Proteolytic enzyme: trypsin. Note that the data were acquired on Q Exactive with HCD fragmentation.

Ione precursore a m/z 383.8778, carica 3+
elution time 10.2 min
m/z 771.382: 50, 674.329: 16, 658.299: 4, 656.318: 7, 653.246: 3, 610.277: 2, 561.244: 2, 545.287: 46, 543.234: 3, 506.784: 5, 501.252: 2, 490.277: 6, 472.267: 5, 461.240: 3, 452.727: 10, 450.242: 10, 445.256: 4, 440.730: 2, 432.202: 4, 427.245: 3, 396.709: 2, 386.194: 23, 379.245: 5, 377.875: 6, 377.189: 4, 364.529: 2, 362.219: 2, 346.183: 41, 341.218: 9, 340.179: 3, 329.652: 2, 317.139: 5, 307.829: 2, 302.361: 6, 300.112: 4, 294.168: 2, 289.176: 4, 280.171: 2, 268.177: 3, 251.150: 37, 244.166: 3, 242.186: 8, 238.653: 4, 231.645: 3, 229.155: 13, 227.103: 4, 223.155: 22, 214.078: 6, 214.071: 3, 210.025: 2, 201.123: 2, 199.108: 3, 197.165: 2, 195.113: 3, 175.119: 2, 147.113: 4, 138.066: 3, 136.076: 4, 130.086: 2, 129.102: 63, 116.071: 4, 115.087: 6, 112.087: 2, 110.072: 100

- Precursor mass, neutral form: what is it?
  The expression (m/z − 1.00728) × 3 evaluates to 1148.612 Da.

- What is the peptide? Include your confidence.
  HLKPEC(+57.02)RPL [0.99]

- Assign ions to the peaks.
  imm. H 110.07; imm. R-NH3 112.09; internal PE-CO 199.11; a2 223.16; internal PE 227.10; y2 229.16; b4 2+ 238.65; internal LK 242.19; b2 251.15; b5-H2O 2+ 294.17; internal C(+57.02)R 317.14; b3-NH3 362.22; y6-H2O 2+ 377.19; prec-H2O 3+ 377.88; b3 379.25; y6 2+ 386.19; y7 2+ 450.24; b7-NH3 2+ 452.73; b7 2+ 461.24; b8-NH3 2+ 501.25; y8 2+ 506.78; internal PEC(+57.02)R 543.23; y4 545.29; y5-H2O 656.32; y5 674.33; y6 771.38